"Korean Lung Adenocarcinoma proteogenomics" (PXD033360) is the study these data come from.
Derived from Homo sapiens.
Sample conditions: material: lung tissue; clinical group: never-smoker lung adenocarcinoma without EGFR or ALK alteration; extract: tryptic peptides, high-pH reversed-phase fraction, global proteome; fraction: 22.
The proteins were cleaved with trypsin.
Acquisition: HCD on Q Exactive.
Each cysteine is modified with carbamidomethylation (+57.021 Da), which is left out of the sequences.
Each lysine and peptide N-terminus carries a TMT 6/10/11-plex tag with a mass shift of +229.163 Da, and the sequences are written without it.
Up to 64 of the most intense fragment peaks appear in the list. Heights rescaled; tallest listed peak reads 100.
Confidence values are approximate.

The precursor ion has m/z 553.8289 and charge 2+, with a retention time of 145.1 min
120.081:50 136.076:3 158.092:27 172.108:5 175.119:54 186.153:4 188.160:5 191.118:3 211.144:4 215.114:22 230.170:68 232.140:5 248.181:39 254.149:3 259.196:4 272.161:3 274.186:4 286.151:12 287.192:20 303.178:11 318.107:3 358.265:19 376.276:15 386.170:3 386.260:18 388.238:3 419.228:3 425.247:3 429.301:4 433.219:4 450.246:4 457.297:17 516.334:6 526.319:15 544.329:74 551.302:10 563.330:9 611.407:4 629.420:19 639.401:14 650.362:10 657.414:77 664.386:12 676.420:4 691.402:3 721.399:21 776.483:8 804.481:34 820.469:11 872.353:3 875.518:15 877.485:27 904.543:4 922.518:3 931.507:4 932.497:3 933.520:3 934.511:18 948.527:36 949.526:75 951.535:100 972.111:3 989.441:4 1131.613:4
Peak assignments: y(1) at 175.12, y(2) at 232.14, y(3) at 303.18, y(4) at 450.25, y(5) at 563.33, y(6) at 650.36, y(7) at 721.40, y(8) at 820.47, b(1) at 287.19, b(2) at 386.26, b(3) at 457.30, b(4) at 544.33, b(5) at 657.41, b(6) at 804.48, b(7) at 875.52, y(1)-NH3 at 158.09, y(2)-NH3 at 215.11, y(3)-NH3 at 286.15, y(4)-NH3 at 433.22, b(4)-H2O at 526.32, b(5)-H2O at 639.40, a(1) at 259.20, a(2) at 358.27, a(3) at 429.30, a(4) at 516.33, a(5) at 629.42, a(6) at 776.48, internal-ASL-H2O at 254.15, internal-ASL at 272.16, internal-ASLF at 419.23, imm(F) at 120.08, whole tag at 230.17
Rank 1: GVASLFAGR, probability 0.99
Mods: only the fixed ones | Elemental formula: C47[13C]4H84N13[15N]O13 | Error: -1.3 ppm | Matched intensity: 62% | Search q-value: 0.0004 | Protein's organism: Homo sapiens | Residues the ladder does not order: none